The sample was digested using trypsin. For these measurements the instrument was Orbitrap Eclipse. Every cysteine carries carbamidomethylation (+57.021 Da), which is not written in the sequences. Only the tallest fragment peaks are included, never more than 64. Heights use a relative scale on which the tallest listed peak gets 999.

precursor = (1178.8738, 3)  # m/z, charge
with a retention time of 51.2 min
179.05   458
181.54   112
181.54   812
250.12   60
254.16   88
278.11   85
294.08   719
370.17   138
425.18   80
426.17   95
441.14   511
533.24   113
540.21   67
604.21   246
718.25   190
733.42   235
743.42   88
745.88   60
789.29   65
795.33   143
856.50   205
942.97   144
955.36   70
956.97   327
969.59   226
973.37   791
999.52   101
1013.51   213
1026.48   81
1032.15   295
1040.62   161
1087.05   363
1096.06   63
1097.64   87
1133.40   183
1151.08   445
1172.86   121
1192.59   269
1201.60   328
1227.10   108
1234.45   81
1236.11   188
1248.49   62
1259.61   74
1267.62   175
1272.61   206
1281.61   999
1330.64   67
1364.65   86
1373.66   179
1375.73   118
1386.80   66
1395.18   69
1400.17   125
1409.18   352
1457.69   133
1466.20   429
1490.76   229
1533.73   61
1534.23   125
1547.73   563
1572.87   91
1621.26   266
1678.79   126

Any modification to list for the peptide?
Modifications to report: none.

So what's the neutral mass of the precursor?
3533.600 Da, i.e. (m/z − 1.00728) × 3.

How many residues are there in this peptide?
Number of residues: 31.

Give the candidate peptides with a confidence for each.
RPYGVGLLIAGYDDMGPHIFQTCPSANYFDC [secure, 99%]

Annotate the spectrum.
m/z 179.05: y1
m/z 250.12: internal-NY-CO
m/z 254.16: b2
m/z 278.11: internal-NY
m/z 294.08: y2
m/z 370.17: internal-PSAN
m/z 425.18: internal-NYF
m/z 426.17: internal-YFD
m/z 441.14: y3
m/z 533.24: internal-PSANY
m/z 540.21: internal-NYFD
m/z 604.21: y4
m/z 718.25: y5
m/z 743.42: b7
m/z 745.88: b14++
m/z 789.29: y6
m/z 856.50: b8
m/z 955.36: y8-H2O
m/z 956.97: b18++
m/z 969.59: b9
m/z 973.37: y8
m/z 1013.51: b19++
m/z 1040.62: b10
m/z 1087.05: b20++
m/z 1097.64: b11
m/z 1133.40: y9
m/z 1151.08: b21++
m/z 1172.86: precursor-H2O+++
m/z 1192.59: b22-H2O++
m/z 1201.60: b22++
m/z 1234.45: y10
m/z 1272.61: b23-H2O++
m/z 1281.61: b23++
m/z 1364.65: b25-H2O++
m/z 1373.66: b25++
m/z 1375.73: b13
m/z 1400.17: b26-H2O++
m/z 1409.18: b26++
m/z 1457.69: b27-NH3++
m/z 1466.20: b27++
m/z 1490.76: b14
m/z 1547.73: b28++
m/z 1621.26: b29++
m/z 1678.79: b30++

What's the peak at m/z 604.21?
The signal at m/z 604.21 is annotated y4: the last 4 residues (YFDC), charge 1+.